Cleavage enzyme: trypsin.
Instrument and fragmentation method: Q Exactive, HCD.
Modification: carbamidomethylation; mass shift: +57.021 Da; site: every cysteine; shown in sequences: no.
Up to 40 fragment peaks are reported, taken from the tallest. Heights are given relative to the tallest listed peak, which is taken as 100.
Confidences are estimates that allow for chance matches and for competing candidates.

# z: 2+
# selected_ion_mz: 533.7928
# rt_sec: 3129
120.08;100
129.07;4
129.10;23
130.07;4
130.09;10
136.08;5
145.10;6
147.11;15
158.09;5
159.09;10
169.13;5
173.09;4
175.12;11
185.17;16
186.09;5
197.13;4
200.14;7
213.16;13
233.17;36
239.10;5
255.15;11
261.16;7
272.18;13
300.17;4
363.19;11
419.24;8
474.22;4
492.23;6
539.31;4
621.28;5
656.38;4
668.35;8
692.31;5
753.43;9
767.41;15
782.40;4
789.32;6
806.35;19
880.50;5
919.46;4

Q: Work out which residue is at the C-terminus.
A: The residue is arginine (R).

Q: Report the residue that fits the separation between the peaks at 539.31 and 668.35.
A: Observed difference: 129.04. Matching residue: glutamate (E). Residue mass: 129.04.

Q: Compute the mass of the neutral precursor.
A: The m/z less the proton mass (1.00728), all multiplied by 2, is 1065.571 Da.

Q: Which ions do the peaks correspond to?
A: 175.12 -> y1 | 539.31 -> y4 | 668.35 -> y5 | 767.41 -> y6 | 880.50 -> y7 | 300.17 -> b2 | 158.09 -> y1-NH3 | 272.18 -> a2 | 159.09 -> imm(W)

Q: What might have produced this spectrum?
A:
  WLVELNHR | 99%